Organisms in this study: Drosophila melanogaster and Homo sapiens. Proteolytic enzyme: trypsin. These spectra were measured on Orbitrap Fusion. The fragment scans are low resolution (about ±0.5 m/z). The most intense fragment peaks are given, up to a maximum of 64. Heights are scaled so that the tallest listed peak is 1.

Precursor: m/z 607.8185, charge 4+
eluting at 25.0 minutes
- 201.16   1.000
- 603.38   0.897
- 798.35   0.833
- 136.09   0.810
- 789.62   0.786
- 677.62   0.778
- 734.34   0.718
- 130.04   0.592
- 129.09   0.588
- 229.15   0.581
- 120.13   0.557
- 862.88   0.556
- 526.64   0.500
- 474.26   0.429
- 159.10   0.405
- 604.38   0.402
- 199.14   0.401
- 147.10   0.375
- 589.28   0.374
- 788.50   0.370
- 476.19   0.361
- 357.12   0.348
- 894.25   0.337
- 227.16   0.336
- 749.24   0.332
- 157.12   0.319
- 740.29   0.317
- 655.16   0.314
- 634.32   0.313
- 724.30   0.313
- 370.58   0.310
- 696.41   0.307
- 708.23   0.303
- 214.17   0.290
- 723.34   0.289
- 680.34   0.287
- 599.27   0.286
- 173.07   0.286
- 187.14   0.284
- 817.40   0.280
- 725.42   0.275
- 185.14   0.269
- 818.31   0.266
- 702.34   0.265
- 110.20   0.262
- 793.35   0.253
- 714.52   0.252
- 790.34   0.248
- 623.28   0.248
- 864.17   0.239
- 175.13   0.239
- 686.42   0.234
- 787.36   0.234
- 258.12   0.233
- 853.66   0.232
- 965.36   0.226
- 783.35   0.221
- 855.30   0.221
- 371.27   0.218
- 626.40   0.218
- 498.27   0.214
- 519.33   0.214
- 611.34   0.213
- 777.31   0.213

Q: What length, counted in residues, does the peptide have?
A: A total of 22 residues.

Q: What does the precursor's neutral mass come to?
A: Mass (neutral) 2427.245 Da, computed as (m/z − 1.00728) × 4.

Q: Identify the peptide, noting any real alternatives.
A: HGNQDGVFQHTGLLALHEVLSR
Estimated confidence: 0.99

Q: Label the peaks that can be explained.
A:
immonium H 110.20
immonium F 120.13
y(1)-H2O 157.12
y(1) 175.13
y(4) 474.26
y(9)^2 or y(14)-H2O^3 519.33
y(5) 603.38
b(11)^2 611.34
y(12)^2 655.16
a(7) 680.34
b(13)^2 696.41
b(7) 708.23
y(13)-H2O^2 714.52
y(6) 740.29
y(14)^2 787.36
b(15)^2 788.50
y(7) 853.66
b(8) 855.30
b(9)-H2O 965.36